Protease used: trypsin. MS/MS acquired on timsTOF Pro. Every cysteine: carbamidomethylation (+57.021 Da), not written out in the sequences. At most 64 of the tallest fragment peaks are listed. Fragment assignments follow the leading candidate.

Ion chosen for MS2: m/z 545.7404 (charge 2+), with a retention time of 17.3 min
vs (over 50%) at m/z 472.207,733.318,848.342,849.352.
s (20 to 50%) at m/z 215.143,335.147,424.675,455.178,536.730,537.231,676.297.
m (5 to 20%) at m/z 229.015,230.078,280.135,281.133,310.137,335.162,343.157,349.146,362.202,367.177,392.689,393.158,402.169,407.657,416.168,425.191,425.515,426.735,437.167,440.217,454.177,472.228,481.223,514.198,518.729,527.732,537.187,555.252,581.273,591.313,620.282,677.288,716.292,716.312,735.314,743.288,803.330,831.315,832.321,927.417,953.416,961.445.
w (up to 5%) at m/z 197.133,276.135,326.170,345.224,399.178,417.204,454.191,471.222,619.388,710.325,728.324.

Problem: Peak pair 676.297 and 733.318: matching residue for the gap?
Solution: The gap equals 57.021 and corresponds to glycine (G), which has a residue mass of 57.021.

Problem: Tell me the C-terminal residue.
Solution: R = arginine.

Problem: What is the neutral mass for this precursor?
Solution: Evaluating 2 × (m/z − 1.00728) gives 1089.466 Da.

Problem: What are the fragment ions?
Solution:
y2: 335.147
y4++: 310.137
y5: 676.297
y6: 733.318
y7: 848.342
y7++: 424.675
y8: 961.445
y8++: 481.223
b5: 472.207
y3-NH3: 455.178
y6-NH3: 716.292
y7-NH3: 831.315
y7-NH3++: 416.168
b5-H2O: 454.191
parent-H2O++: 536.730
parent-NH3++: 537.231
int(DGG): 230.078
int(GGFH): 399.178

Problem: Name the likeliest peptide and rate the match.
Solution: [+27.9949]-TIDGGFHCR
Confidence: probable, 85%